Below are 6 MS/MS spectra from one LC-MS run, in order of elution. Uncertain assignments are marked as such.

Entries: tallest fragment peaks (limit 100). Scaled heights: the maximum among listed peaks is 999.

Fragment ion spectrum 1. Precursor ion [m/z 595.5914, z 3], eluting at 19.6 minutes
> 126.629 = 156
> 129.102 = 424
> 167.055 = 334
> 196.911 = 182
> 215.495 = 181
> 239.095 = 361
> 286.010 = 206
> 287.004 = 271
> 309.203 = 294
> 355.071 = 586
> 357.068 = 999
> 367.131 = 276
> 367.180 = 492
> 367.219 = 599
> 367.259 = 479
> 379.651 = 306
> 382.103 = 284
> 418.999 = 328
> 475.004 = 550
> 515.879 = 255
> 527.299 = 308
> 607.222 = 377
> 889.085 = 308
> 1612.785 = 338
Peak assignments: none made
ID: unknown

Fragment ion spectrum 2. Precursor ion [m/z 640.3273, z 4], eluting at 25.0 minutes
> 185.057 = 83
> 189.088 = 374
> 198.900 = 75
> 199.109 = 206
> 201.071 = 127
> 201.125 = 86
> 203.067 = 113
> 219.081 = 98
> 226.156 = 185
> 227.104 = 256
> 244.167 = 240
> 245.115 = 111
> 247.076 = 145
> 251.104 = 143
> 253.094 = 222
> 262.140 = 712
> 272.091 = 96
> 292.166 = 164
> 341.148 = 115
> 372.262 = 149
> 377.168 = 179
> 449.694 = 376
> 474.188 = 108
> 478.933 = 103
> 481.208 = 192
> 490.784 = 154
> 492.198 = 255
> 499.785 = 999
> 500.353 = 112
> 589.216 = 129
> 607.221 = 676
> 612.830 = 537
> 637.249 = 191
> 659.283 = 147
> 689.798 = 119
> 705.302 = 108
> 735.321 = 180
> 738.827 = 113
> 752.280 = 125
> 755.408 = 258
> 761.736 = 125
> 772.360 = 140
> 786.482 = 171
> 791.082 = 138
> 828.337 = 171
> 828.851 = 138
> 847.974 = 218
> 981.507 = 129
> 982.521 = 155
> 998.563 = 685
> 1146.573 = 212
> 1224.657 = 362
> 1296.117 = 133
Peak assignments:
y2 +PK 244.167
y3 +K 372.262
y4 +K 500.353
y7 +QSA 786.482
y9 +PD 998.563
y9^2 499.785
y11 +PE 1224.657
y11^2 612.830
y16^2 847.974
y22^3 761.736
b2 +TS 189.088
y2-H2O 226.156
y9-H2O^2 490.784
b16-NH3^2 772.360
int PDQ 341.148
ID: TSSSDSAEVAKSALPEPDQSAKKPK (90%)

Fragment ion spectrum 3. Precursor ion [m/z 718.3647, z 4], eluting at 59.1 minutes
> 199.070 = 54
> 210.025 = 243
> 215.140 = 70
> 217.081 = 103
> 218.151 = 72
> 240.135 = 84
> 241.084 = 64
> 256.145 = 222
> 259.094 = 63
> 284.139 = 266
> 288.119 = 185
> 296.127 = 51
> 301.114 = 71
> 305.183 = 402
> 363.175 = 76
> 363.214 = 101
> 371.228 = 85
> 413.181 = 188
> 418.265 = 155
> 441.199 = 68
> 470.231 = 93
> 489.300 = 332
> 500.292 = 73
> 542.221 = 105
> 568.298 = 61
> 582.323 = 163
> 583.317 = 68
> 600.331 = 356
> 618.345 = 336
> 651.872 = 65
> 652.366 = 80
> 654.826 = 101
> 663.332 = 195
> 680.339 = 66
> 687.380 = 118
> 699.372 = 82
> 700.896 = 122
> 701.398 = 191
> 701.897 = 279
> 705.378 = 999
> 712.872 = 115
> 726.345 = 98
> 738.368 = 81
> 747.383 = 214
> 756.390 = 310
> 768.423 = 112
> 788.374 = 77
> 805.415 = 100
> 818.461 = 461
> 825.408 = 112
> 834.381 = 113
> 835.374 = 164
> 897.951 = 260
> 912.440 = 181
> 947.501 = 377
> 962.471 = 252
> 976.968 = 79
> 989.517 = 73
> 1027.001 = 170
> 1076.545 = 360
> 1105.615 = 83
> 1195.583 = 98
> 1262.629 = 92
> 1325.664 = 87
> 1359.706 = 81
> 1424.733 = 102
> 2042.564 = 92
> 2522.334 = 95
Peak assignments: none made
ID: unknown

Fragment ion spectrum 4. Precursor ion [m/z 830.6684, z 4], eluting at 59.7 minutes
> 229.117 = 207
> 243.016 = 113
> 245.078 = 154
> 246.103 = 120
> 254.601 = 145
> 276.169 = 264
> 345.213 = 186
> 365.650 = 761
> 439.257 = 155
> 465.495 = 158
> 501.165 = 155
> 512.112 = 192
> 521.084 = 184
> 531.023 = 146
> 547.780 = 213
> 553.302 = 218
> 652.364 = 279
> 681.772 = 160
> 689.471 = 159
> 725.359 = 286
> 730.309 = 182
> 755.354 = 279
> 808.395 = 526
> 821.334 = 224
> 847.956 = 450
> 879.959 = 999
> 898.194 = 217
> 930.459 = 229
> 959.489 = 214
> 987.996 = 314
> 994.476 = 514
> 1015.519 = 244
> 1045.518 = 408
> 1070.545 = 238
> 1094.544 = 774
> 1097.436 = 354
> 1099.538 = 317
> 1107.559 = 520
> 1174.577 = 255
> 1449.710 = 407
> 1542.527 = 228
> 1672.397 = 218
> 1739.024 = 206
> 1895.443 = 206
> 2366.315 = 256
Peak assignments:
y7 808.395
y8 +W 994.476
y9 +L 1107.559
y12 +ENV 1449.710
y12^2 725.359
y15^2 +PLV 879.959
y17^2 +SE 987.996
y18^2 +D 1045.518
b2 +FK 276.169
b9 959.489
y15-CH4SO^2 847.956
b11-H2O 1099.538
int EPLV 439.257
int PLVENV 652.364
ID: FKPLAGTDEASLDSEPLVENVLWNGNM[+15.9949]TKK (90%)

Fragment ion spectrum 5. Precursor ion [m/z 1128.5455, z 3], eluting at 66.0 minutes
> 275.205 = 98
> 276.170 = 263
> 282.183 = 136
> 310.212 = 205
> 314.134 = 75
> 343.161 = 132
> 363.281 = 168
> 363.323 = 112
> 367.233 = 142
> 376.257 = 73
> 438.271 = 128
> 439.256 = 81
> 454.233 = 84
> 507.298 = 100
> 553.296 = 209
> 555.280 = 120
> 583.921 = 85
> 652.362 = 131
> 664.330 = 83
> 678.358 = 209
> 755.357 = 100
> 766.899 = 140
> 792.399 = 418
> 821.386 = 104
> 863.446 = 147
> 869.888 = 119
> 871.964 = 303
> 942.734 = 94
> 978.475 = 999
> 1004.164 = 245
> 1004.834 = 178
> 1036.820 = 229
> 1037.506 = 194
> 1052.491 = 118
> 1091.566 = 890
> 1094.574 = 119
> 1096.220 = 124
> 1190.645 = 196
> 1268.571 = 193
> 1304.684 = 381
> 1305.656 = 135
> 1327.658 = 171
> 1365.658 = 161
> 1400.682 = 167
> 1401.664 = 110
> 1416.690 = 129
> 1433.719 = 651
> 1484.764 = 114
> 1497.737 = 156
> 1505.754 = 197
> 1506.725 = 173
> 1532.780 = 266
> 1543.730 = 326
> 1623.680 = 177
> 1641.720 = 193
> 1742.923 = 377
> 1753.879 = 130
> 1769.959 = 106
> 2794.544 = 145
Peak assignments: none made
ID: none found

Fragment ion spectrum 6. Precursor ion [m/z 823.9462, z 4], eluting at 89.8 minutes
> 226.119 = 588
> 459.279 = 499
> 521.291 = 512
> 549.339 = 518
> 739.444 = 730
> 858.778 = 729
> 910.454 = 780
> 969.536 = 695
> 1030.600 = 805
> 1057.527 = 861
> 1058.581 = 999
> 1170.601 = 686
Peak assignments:
y7 910.454
y8 +F 1057.527
y9 +L 1170.601
b6 739.444
b9 +FTA 1058.581
b8-H2O 969.536
b9-NH3^2 521.291
a9 1030.600
int APG 226.119
ID: NLRELLFTAPGALPC[+57.0215]LSGVILFEETLYQK (60%)

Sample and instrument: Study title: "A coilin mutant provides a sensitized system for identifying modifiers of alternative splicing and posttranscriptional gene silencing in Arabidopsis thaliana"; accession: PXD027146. Taxon: Arabidopsis thaliana. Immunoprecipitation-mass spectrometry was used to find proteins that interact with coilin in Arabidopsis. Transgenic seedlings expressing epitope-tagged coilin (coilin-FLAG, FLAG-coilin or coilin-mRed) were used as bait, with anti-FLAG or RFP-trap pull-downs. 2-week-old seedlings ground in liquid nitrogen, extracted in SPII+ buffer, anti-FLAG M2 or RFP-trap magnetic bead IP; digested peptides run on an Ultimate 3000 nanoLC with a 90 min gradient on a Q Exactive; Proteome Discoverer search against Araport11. Sample details: strain: Col-0; material: seedlings; time: 2 weeks old. Digest: trypsin. Instrument: Q Exactive (fragmentation by HCD).